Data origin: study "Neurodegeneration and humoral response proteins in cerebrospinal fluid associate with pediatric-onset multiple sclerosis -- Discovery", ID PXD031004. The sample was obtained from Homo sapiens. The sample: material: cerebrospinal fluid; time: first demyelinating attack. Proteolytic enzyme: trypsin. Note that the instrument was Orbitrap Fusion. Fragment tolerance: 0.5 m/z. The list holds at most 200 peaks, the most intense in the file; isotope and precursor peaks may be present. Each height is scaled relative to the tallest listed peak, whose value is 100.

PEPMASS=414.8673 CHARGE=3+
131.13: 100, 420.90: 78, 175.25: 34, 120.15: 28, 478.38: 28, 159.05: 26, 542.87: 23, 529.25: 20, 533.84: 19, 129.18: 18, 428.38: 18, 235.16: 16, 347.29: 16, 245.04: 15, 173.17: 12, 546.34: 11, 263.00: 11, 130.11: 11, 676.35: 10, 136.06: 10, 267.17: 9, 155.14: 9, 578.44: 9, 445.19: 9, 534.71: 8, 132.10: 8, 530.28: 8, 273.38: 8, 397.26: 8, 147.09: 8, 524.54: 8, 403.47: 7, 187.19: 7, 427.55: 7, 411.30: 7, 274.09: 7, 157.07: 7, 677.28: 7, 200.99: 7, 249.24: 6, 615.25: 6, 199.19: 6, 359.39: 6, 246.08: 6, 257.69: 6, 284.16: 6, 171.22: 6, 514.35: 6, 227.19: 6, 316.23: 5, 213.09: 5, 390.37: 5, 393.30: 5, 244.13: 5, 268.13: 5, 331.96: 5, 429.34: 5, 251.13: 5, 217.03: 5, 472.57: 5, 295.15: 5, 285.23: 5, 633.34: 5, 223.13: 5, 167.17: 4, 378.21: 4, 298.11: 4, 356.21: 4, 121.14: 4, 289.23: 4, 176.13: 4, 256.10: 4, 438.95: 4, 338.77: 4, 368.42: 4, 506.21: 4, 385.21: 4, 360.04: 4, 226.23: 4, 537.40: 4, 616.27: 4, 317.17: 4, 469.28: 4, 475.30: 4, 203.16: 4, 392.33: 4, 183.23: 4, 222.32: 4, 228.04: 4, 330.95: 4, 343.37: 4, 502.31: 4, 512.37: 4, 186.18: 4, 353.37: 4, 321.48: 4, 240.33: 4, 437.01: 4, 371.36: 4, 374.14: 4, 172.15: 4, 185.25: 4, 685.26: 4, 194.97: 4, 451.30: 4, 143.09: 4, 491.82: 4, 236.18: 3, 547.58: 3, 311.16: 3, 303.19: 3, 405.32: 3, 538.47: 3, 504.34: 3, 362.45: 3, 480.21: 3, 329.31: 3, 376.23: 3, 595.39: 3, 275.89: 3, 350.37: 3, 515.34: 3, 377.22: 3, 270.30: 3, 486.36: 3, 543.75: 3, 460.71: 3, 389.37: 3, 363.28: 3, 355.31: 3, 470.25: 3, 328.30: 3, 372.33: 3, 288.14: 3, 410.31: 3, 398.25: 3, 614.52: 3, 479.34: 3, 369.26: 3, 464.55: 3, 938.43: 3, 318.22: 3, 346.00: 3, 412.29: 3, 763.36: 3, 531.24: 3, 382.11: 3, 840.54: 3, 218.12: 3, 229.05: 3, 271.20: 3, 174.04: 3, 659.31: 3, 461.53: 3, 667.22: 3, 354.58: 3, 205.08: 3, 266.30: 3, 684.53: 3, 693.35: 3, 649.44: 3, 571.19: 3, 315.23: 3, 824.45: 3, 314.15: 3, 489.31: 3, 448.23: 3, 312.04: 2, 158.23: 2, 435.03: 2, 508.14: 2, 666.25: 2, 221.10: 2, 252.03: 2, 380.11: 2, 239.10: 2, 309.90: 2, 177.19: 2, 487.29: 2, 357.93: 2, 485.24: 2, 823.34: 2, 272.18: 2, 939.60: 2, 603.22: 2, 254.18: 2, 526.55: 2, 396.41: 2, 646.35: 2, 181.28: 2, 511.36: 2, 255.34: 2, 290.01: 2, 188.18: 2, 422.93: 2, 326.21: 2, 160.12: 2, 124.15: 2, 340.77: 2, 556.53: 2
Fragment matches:
mz,ion
175.25,y1
445.19,y4
546.34,y5
347.29,y6++
420.90,y7++
478.38,y8++
542.87,y9++
578.44,y10++
159.05,b2
288.14,b3
428.38,b8++
529.25,y5-NH3
676.35,y6-NH3
533.84,y9-H2O++
131.13,a2
120.15,imm F
530.28,y5-NH3 13C
Ranked matches:
  SAEDFFTGGRR (prob. 0.99)
Modified residues: none
Formula: C53H79N17O18
Monoisotopic mass: 1241.5789 Da
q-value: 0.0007
Precursor neutral mass: 1241.580 Da
Order not shown by the fragments: G9-R10